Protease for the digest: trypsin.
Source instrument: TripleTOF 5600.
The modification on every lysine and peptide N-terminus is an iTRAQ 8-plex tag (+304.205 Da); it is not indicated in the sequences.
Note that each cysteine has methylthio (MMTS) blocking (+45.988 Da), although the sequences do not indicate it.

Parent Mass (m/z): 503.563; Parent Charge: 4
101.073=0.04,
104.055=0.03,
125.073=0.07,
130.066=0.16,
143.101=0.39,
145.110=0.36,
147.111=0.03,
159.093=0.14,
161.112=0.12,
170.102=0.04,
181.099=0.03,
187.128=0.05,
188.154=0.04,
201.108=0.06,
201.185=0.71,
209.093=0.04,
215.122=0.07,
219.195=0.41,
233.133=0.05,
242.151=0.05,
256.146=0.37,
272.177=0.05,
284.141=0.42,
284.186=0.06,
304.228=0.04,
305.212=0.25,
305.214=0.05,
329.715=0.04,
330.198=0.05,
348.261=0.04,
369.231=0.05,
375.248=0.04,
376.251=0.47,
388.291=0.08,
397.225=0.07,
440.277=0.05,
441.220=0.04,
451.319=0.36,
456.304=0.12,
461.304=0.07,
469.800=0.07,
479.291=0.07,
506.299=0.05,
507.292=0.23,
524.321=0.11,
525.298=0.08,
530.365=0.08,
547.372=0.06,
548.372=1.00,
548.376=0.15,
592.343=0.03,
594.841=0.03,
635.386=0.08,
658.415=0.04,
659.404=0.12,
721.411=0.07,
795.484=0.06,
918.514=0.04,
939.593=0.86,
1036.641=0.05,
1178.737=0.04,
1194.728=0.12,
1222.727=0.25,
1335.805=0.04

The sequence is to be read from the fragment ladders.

The precursor at m/z 503.563 with charge 4+ has a neutral mass of 2010.223 Da.

Reading the b ions from the N-terminus, with a proton (1.007) as the start:
b1 376.251: +375.244 = A with the terminal +304.21
b2 507.292: +131.041 = M
b3 939.593: +432.301 = K(+304.21)
b4 1036.641: +97.048 = P
b5 1222.727: +186.086 = W
b6 1335.805: +113.078 = L/I
From: last b ion; to: whole peptide (MH+ - H2O); difference: 657.41 = a gap that this step does not resolve

These steps get as far as AMKPWL[gap 657.41], leaving the gaps open. L stands for leucine or isoleucine, which have the same mass.

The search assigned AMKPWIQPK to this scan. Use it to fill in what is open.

Gap 657.41 -> QPK(itraq8) (657.412)
Whole peptide: calculated 2010.222 Da, measured 2010.223.

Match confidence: 99%
Peaks accounted for: 451.319: y1 +K, 548.372: y2 +P, 376.251: b1 +A, 507.292: b2 +M, 939.593: b3 +K, 1036.641: b4 +P, 1222.727: b5 +W, 1335.805: b6 +I, 530.365: y2-H2O, 659.404: y3-NH3, 1194.728: a5, 397.225: int(PWI), 104.055: M immonium, 159.093: W immonium, 305.214: cleaved tag